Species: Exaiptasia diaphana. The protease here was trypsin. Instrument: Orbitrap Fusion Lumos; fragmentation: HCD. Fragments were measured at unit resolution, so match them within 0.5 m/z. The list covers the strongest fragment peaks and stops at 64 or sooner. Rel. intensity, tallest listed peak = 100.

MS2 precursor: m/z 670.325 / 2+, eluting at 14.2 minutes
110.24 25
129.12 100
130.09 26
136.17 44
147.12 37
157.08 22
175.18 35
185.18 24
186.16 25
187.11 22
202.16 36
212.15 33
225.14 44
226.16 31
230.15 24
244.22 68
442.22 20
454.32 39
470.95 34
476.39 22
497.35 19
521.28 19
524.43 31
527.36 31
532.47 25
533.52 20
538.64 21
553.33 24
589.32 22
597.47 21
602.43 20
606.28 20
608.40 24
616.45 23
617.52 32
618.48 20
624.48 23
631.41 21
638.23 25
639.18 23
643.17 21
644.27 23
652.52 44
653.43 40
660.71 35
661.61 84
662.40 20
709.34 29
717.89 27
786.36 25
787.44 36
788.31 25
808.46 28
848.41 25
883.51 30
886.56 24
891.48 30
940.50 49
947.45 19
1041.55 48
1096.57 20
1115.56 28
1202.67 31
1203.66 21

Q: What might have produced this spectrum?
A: HSNDVGVVC(cam)QPK
Chance of being right: 99%
Competing matches: none in contention

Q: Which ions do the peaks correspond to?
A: 129.12 y1-H2O; 661.61 precursor-H2O^2+; 244.22 y2; 225.14 b2; 454.32 b4; 147.12 y1; 787.44 y7; 1202.67 y11; 709.34 b7; 1115.56 y10; 808.46 b8; 553.33 b5; 886.56 y8; 631.41 y5; 597.47 b11^2+; 1203.66 y11 13C; 1096.57 b10

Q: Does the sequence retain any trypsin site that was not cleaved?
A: None present.

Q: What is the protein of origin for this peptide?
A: Uncharacterized protein (A0A913XXF7), residues 362 to 373.

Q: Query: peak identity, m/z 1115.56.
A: The ion at m/z 1115.56 is y10, corresponding to the last 10 residues (NDVGVVCQPK), charge 1+.